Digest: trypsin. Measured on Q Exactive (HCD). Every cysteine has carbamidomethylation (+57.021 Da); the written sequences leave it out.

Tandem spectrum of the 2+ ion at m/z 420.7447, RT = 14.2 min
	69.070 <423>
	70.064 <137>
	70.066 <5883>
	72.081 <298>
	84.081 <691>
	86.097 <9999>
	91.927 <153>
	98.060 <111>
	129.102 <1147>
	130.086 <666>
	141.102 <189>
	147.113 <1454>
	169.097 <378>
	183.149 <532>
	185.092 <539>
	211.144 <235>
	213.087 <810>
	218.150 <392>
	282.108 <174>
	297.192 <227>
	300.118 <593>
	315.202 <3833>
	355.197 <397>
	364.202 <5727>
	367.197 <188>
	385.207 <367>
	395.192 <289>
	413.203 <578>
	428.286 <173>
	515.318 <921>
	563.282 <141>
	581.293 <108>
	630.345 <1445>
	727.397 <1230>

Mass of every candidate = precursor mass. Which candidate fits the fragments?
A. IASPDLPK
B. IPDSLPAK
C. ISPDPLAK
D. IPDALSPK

B
Matched b and y ion counts: 3 for A, 10 for B, 6 for C and 6 for D.

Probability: 99%
Fragment annotation:
P immonium: 70.07
K-NH3 immonium: 84.08
L/I immonium: 86.10
y1-H2O: 129.10
y1-NH3: 130.09
internal-PA-CO: 141.10
y1: 147.11
internal-PA: 169.10
a2: 183.15
internal-PD-CO: 185.09
b2: 211.14
internal-PD: 213.09
y2: 218.15
internal-PDS-H2O: 282.11
y3-H2O: 297.19
internal-PDS: 300.12
y3: 315.20
y7-H2O++: 355.20
y7++: 364.20
a4: 385.21
b4-H2O: 395.19
b4: 413.20
y4: 428.29
y5: 515.32
internal-PDSLPA: 581.29
y6: 630.35
y7: 727.40